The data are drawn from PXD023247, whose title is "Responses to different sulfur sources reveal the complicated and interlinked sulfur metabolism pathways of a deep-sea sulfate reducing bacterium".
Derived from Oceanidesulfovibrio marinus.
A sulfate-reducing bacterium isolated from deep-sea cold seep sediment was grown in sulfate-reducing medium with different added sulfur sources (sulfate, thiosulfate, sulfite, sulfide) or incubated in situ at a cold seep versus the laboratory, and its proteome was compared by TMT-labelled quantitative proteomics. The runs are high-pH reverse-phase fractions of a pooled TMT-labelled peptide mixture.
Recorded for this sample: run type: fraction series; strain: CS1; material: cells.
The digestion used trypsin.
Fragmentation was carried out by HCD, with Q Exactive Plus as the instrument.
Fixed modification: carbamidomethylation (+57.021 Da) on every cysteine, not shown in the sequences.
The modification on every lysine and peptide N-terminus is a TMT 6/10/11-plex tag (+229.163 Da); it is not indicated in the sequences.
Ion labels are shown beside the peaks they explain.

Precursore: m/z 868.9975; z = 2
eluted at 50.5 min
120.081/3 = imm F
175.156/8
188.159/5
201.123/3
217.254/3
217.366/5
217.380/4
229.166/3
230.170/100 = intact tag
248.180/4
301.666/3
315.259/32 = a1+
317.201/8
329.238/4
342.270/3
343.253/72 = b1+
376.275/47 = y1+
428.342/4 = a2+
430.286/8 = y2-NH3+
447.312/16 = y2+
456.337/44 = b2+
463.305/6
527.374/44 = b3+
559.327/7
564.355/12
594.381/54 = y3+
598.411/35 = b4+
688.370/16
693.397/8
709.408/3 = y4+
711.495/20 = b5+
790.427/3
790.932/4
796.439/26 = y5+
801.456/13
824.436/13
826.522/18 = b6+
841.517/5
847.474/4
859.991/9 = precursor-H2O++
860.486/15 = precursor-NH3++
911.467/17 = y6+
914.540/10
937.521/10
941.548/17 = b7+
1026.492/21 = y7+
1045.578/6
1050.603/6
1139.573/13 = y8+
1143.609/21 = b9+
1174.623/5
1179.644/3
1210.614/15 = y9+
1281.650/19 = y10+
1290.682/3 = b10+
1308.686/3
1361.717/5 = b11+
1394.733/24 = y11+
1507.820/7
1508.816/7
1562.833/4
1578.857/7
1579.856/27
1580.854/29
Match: ILAAIDN[Deamidated]SDFAK 0.99
Mods: deamidation on N7
Calculated mass: 1735.9762 Da
Precursor error: +2.4 ppm
Share of listed intensity explained: 72%
Measured neutral mass: 1735.980 Da
Residues the ladder does not order: none